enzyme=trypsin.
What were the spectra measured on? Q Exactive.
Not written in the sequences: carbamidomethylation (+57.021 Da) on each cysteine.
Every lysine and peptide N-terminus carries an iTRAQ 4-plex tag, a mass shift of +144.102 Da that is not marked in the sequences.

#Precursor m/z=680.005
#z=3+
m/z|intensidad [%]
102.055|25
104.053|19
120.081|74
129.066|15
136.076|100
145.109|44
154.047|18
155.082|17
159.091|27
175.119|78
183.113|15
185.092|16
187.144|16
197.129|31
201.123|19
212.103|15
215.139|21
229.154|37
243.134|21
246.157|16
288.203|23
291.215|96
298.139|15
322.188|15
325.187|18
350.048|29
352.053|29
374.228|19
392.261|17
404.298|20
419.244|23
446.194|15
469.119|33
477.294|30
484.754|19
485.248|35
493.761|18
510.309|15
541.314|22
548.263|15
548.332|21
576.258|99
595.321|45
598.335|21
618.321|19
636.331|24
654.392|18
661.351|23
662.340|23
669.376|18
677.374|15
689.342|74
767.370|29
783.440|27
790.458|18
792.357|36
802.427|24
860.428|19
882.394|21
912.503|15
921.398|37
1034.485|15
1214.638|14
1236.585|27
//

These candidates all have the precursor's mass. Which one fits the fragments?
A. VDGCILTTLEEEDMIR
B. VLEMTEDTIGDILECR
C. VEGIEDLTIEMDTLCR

Answer: A

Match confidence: 99%
Annotated peaks: 102.055 imm E, 104.053 imm M, 145.109 cleaved tag, 175.119 y1, 288.203 y2, 419.244 y3, 548.263 a4, 576.258 b4, 661.351 a5, 689.342 b5, 792.357 y6, 802.427 b6, 921.398 y7, 1034.485 y8, 1236.585 y10